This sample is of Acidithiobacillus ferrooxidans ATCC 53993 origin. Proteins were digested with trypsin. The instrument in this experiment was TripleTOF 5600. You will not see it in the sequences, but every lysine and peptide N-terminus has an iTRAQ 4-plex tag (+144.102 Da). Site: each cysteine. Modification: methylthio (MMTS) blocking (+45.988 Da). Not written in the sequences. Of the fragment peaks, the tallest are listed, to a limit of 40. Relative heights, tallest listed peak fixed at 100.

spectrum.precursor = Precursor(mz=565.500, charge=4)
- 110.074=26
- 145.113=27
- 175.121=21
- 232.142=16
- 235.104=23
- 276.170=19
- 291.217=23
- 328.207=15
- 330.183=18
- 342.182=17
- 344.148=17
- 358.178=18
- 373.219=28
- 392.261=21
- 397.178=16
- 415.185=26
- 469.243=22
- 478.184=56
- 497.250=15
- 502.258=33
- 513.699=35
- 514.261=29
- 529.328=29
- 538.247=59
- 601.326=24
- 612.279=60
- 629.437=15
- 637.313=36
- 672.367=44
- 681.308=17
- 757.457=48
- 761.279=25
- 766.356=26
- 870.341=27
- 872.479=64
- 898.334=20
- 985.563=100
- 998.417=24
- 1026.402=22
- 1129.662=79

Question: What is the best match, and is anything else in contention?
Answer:
* AGSHDCHGAPLGAEEVCLTR (prob. 0.99)

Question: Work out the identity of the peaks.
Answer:
  110.07 H immonium
  175.12 y1
  276.17 y2
  478.18 b8++
  497.25 b4
  513.70 b9++
  538.25 y4
  612.28 b5
  637.31 y5
  761.28 b6
  766.36 y6
  870.34 a7
  898.33 b7
  1026.40 b9